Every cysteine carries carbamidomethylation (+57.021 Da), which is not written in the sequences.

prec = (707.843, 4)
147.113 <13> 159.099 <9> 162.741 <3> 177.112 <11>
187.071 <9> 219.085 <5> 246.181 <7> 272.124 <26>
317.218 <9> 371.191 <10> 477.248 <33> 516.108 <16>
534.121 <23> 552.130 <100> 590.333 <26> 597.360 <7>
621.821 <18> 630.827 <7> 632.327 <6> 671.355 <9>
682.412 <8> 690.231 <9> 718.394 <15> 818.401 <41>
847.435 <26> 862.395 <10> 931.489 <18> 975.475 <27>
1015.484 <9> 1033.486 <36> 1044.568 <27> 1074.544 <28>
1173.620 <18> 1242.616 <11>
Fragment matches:
147.113: y1
246.181: y2
317.218: y3
477.248: y4
590.333: y5
718.394: y6
847.435: y7
862.395: b8
975.475: b9
1074.544: b10
1173.620: b11
630.827: b12++
1015.484: y9-H2O
621.821: b12-H2O++
671.355: b13-H2O++
187.071: int(EG)
371.191: int(EQI)
Assignment: LGFDEGKDIVVSVMSSMGEEQICAVK
Estimated confidence: very strong, 99%
Calculated monoisotopic mass: 2827.3442 Da
Intensity explained: 43%
Bond coverage: 12 of 25
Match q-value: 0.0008
Order not fixed by the main ion series: L1-D8, V13-E19

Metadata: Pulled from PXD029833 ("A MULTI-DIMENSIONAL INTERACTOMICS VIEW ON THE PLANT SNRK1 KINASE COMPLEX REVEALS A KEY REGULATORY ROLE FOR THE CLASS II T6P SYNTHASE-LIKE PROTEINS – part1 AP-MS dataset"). Sample species: Arabidopsis thaliana. Proteolysis: trypsin.